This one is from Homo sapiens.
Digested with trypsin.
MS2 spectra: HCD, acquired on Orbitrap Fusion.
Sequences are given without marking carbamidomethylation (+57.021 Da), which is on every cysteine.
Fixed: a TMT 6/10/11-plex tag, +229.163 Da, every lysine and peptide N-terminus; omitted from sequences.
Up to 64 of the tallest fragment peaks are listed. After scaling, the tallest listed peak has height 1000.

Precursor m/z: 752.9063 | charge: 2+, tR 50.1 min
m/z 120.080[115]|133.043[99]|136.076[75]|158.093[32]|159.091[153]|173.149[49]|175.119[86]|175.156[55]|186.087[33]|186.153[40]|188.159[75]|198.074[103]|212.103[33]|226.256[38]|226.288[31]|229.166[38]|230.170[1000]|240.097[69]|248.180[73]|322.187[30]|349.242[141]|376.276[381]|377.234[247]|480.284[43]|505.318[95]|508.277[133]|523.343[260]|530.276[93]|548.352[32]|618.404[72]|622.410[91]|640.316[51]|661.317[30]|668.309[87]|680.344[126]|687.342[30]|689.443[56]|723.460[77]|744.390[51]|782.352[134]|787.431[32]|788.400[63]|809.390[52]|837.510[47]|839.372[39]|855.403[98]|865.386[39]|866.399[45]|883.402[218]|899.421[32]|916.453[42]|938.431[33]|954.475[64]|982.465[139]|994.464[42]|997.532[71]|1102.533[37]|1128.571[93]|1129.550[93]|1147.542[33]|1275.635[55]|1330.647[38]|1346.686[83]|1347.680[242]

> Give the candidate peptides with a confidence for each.
* FMCNTVFK (firm)

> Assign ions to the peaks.
376.276 -> y1+ | 523.343 -> y2+ | 622.410 -> y3+ | 723.460 -> y4+ | 837.510 -> y5+ | 997.532 -> y6+ | 1128.571 -> y7+ | 377.234 -> b1+ | 508.277 -> b2+ | 668.309 -> b3+ | 782.352 -> b4+ | 883.402 -> b5+ | 982.465 -> b6+ | 865.386 -> b5-H2O+ | 349.242 -> a1+ | 480.284 -> a2+ | 640.316 -> a3+ | 855.403 -> a5+ | 954.475 -> a6+ | 744.390 -> p-NH3++ | 120.080 -> imm F | 133.043 -> imm C(cam) | 230.170 -> intact tag

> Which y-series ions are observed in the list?
y1, y2, y3, y4, y5, y6 and y7.

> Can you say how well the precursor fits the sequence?
The mass error is -0.2 ppm, as the calculated m/z is 752.9065.